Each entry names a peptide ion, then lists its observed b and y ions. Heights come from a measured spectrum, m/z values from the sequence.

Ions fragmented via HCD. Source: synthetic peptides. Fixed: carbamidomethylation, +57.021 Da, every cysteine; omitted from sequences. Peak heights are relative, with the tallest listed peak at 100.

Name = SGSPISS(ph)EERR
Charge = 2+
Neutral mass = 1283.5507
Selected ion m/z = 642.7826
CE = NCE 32
mz;Relative;ion
843.336;15;y6
756.304;10;y5
599.267;10;y10^2
589.305;16;y4
570.756;28;y9^2
527.240;100;y8^2
460.263;17;y3
442.230;28;b5
331.220;64;y2
329.146;19;b4
232.093;25;b3
175.119;55;y1
145.061;20;b2

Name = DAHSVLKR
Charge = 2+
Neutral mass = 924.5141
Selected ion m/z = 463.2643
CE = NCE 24
mz;Relative;ion
751.410;6;b7
739.457;4;y6
623.315;6;b6
602.398;57;y5
515.366;14;y4
510.231;9;b5
416.298;8;y3
411.162;8;b4
405.751;41;y7^2
370.232;100;y6^2
324.130;27;b3
303.214;5;y2
175.119;31;y1

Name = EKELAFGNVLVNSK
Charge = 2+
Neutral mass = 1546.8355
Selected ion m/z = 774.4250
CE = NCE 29
mz;Relative;ion
1314.705;4;b12
1290.705;42;y12
1200.662;8;b11
1161.663;44;y11
1101.594;10;b10
1048.579;90;y10
988.510;8;b9
977.541;100;y9
889.441;2;b8
830.473;75;y8
775.398;2;b7
773.452;12;y7
718.377;12;b6
709.904;17;y13^2
659.409;12;y6
571.309;19;b5
560.340;33;y5
500.271;17;b4
447.256;38;y4
387.187;52;b3
348.188;56;y3
258.145;27;b2
234.145;19;y2
147.113;10;y1